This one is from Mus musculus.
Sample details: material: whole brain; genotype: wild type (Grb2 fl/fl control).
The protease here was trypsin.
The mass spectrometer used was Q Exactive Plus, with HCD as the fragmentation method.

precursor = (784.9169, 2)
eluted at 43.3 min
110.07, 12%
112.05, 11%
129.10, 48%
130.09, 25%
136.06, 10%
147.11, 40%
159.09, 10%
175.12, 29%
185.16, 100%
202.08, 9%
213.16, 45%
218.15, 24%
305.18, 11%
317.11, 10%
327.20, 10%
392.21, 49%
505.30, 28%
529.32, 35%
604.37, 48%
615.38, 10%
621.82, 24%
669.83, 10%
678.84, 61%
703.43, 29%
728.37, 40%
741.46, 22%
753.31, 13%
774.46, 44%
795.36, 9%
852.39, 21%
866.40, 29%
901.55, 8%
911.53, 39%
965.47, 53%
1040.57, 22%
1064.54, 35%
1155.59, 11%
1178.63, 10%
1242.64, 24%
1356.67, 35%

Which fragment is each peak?
147.11	y1 +K
218.15	y2 +A
305.18	y3 +S
392.21	y4 +S
505.30	y5 +I
604.37	y6 +V
703.43	y7 +V
774.46	y8 +A
911.53	y9 +H
1040.57	y10 +E
1155.59	y11 +D
1242.64	y12 +S
621.82	y12^2
1356.67	y13 +N
678.84	y13^2
728.37	y14^2 +V
213.16	b2 +IV
327.20	b3 +N
795.36	b7
866.40	b8 +A
965.47	b9 +V
1064.54	b10 +V
129.10	y1-H2O
130.09	y1-NH3
185.16	a2
202.08	internal NS
317.11	internal NSD
110.07	imm. H

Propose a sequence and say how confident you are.
IVNSDEHAVVISSAK
Probability correct: 99%

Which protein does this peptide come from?
Diacylglycerol kinase eta (Dgkh, D3YXJ0), residues 496 to 510.

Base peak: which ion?
Assignment for m/z 185.16: a2, i.e. the first 2 residues (IV), charge 1+, minus CO.

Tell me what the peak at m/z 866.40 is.
m/z 866.40 is identified as b8, representing the first 8 residues (IVNSDEHA), charge 1+.

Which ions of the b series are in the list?
b2, b3, b7, b8, b9 and b10.